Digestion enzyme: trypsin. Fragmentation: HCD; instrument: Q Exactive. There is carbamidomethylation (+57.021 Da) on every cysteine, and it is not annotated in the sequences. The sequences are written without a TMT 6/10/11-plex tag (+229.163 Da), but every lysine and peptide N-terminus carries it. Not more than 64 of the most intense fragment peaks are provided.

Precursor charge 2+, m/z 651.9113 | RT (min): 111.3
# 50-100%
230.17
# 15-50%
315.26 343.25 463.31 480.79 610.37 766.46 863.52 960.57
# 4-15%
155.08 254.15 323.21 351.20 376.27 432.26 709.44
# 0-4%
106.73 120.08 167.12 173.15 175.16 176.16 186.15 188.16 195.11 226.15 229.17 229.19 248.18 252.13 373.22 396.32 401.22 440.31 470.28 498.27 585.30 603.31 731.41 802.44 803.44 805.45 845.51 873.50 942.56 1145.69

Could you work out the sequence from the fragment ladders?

Precursor: m/z 651.9113; charge: 2+; neutral mass: 1301.808 Da.

Take water plus a proton (19.018) as the start and read the y series from the C-terminus:
y1 376.27: +357.25 = K(+229.16)
y2 463.31: +87.04 = S
y3 610.37: +147.06 = F
y4 709.44: +99.07 = V
y5 766.46: +57.02 = G
y6 863.52: +97.06 = P
y7 960.57: +97.05 = P
From the last y ion to the intact peptide (MH+): 342.25 = L/I with the terminal +229.16

b ladder (N-terminus first), start = proton (1.007):
b1 343.25: +342.24 = L/I with the terminal +229.16
b2 440.31: +97.06 = P

The matched sequence, IPPGVFSK, has a theoretical mass of 1301.811 Da. The steps do not tell L from I, so the letters chosen there are not shown by the ladders.

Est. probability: 99%
Peaks accounted for:
- 120.08: imm F
- 155.08: PG internal
- 167.12: PP-CO internal
- 195.11: PP internal
- 230.17: tag ion
- 252.13: PPG internal
- 254.15: PGV internal
- 315.26: a1
- 343.25: b1
- 351.20: PPGV internal
- 376.27: y1
- 401.22: PGVF internal
- 432.26: y6^2
- 440.31: b2
- 463.31: y2
- 480.79: y7^2
- 498.27: PPGVF internal
- 585.30: PPGVFS internal
- 610.37: y3
- 709.44: y4
- 766.46: y5
- 845.51: y6-H2O
- 863.52: y6
- 942.56: y7-H2O
- 960.57: y7